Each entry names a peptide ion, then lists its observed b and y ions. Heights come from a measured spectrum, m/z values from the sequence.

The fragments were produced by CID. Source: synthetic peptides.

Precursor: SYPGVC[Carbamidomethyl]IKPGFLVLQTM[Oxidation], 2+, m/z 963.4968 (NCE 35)
267.101	1	y_2
395.159	12	y_3
405.177	3	b_4
453.231	1	b_8(2+)
504.245	11	b_5
508.244	30	y_4
530.268	1	b_10(2+)
575.320	1	y_10(2+)
607.312	8	y_5
664.276	7	b_6
709.879	1	b_13(2+)
711.878	4	y_12(2+)
720.396	7	y_6
761.412	6	y_13(2+)
766.421	3	b_14(2+)
777.360	33	b_7
789.923	1	y_14(2+)
830.450	48	b_15(2+)
867.464	9	y_7
905.455	28	b_8
919.981	5	y_16(2+)
924.486	3	y_8
1002.508	1	b_9
1021.539	100	y_9
1059.529	2	b_10
1149.634	53	y_10
1206.598	8	b_11
1262.718	19	y_11
1319.682	14	b_12
1418.750	63	b_13
1422.748	50	y_12
1521.817	3	y_13
1531.834	37	b_14
1578.838	5	y_14
1659.893	28	b_15
1675.891	4	y_15
1760.940	1	b_16

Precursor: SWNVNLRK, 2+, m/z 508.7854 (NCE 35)
147.113	1	y_1
265.674	1	y_4(2+)
274.119	51	b_2
303.214	7	y_2
388.162	14	b_3
416.298	10	y_3
487.230	8	b_4
530.341	61	y_4
601.273	1	b_5
629.409	47	y_5
714.357	2	b_6
743.452	100	y_6
870.458	15	b_7
929.532	1	y_7

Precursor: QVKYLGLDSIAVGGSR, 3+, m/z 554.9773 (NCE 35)
160.090	1	y_3(2+)
175.119	2	y_1
228.134	2	b_2
238.135	1	y_5(2+)
260.150	1	b_4(2+)
262.151	3	y_2
273.653	2	y_6(2+)
319.172	25	y_3
330.195	2	y_7(2+)
345.203	1	b_6(2+)
356.229	3	b_3
373.711	2	y_8(2+)
376.194	79	y_4
401.745	2	b_7(2+)
431.225	2	y_9(2+)
459.258	8	b_8(2+)
475.262	53	y_5
487.767	3	y_10(2+)
502.774	23	b_9(2+)
519.293	9	b_4
546.299	100	y_6
559.316	5	b_10(2+)
572.820	3	y_12(2+)
594.835	57	b_11(2+)
632.377	4	b_5
644.369	76	b_12(2+)
654.351	3	y_13(2+)
659.383	8	y_7
672.880	28	b_13(2+)
689.398	9	b_6
701.390	13	b_14(2+)
718.399	11	y_14(2+)
744.906	4	b_15(2+)
746.416	8	y_8
802.482	4	b_7
861.442	3	y_9
917.509	2	b_8
974.527	1	y_10
1004.541	4	b_9
1031.548	1	y_11
1117.625	1	b_10
1188.662	1	b_11

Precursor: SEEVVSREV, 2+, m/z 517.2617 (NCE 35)
217.082	26	b_2
247.129	14	y_2
295.169	1	y_5(2+)
344.703	1	y_6(2+)
346.124	27	b_3
394.201	9	b_7(2+)
403.230	21	y_3
409.224	6	y_7(2+)
445.193	75	b_4
458.722	100	b_8(2+)
473.746	2	y_8(2+)
490.262	87	y_4
544.261	42	b_5
589.330	91	y_5
631.293	12	b_6
688.399	29	y_6
787.394	61	b_7
817.441	43	y_7
916.437	34	b_8
946.484	1	y_8

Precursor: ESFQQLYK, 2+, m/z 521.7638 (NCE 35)
147.113	3	y_1
217.082	2	b_2
276.163	19	y_4(2+)
310.176	100	y_2
340.192	4	y_5(2+)
364.150	2	b_3
413.727	28	y_6(2+)
423.260	43	y_3
457.243	3	y_7(2+)
492.209	2	b_4
551.319	86	y_4
620.267	1	b_5
679.377	28	y_5
733.352	10	b_6
826.446	12	y_6
896.415	9	b_7
913.478	1	y_7

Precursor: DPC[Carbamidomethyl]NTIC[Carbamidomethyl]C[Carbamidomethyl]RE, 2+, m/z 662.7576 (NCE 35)
213.087	2	b_2
304.162	9	y_2
369.157	1	y_5(2+)
373.118	15	b_3
419.681	1	y_6(2+)
464.192	27	y_3
487.161	11	b_4
556.718	39	y_8(2+)
588.208	32	b_5
589.231	39	b_9(2+)
605.244	50	y_9(2+)
624.223	100	y_4
701.292	33	b_6
737.307	42	y_5
838.355	32	y_6
861.323	12	b_7
952.398	36	y_7
1021.354	5	b_8
1112.428	12	y_8
1177.455	2	b_9

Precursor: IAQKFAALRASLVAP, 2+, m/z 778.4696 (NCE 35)
286.176	1	y_3
313.187	1	b_3
357.219	1	y_7(2+)
399.260	1	y_4
441.282	1	b_4
449.279	1	y_9(2+)
484.798	1	y_10(2+)
486.292	1	y_5
500.309	1	b_9(2+)
557.329	1	y_6
558.332	1	y_11(2+)
579.343	3	b_11(2+)
588.350	3	b_5
622.380	2	y_12(2+)
635.885	6	b_12(2+)
659.388	2	b_6
685.419	38	b_13(2+)
686.409	7	y_13(2+)
713.430	4	y_7
720.938	100	b_14(2+)
721.928	14	y_14(2+)
730.425	4	b_7
826.515	1	y_8
843.509	2	b_8
897.552	1	y_9
968.589	3	y_10
999.610	2	b_9
1070.647	1	b_10
1115.657	3	y_11
1157.679	2	b_11
1243.752	1	y_12
1270.763	1	b_12
1369.831	1	b_13
1371.811	1	y_13
1440.869	1	b_14
1442.848	1	y_14

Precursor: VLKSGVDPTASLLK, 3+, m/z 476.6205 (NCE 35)
147.113	1	y_1
171.131	1	b_3(2+)
187.144	1	y_3(2+)
213.160	19	b_2
243.158	1	b_5(2+)
260.197	1	y_2
266.179	1	y_5(2+)
292.692	3	b_6(2+)
316.703	1	y_6(2+)
341.255	3	b_3
350.205	54	b_7(2+)
365.229	100	y_7(2+)
373.281	1	y_3
398.732	4	b_8(2+)
422.742	27	y_8(2+)
428.287	1	b_4
449.256	8	b_9(2+)
460.313	8	y_4
485.308	1	b_5
500.787	1	y_10(2+)
528.290	1	b_11(2+)
531.350	12	y_5
544.303	2	y_11(2+)
584.377	20	b_6
608.351	69	y_12(2+)
632.398	12	y_6
641.374	1	b_13(2+)
664.893	19	y_13(2+)
699.404	49	b_7
729.451	32	y_7
796.456	1	b_8
844.477	2	y_8
897.504	1	b_9
968.541	1	b_10
1000.567	1	y_10
1087.599	1	y_11
1168.657	1	b_12

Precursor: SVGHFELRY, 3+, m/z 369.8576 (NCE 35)
182.081	1	y_1
187.108	8	b_2
191.098	1	b_4(2+)
226.137	1	y_3(2+)
244.129	1	b_3
264.632	1	b_5(2+)
290.658	1	y_4(2+)
329.153	1	b_6(2+)
338.182	1	y_2
364.192	1	y_5(2+)
381.188	1	b_4
432.722	1	y_6(2+)
451.266	1	y_3
461.233	100	y_7(2+)
463.746	1	b_8(2+)
510.767	4	y_8(2+)
528.257	1	b_5
580.309	1	y_4
657.299	1	b_6
727.377	1	y_5

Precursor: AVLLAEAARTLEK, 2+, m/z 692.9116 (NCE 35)
276.155	11	y_2
284.197	33	b_3
359.216	1	y_6(2+)
389.239	5	y_3
394.735	1	y_7(2+)
397.281	18	b_4
448.272	5	b_9(2+)
459.256	4	y_8(2+)
468.318	13	b_5
490.287	26	y_4
494.775	14	y_9(2+)
551.317	43	y_10(2+)
555.338	4	b_11(2+)
597.361	8	b_6
607.859	91	y_11(2+)
619.859	3	b_12(2+)
646.388	30	y_5
657.393	3	y_12(2+)
668.398	9	b_7
717.425	35	y_6
739.435	5	b_8
788.462	55	y_7
895.536	29	b_9
917.505	69	y_8
988.542	100	y_9
996.584	19	b_10
1101.626	34	y_10
1109.668	51	b_11
1214.710	10	y_11
1238.710	69	b_12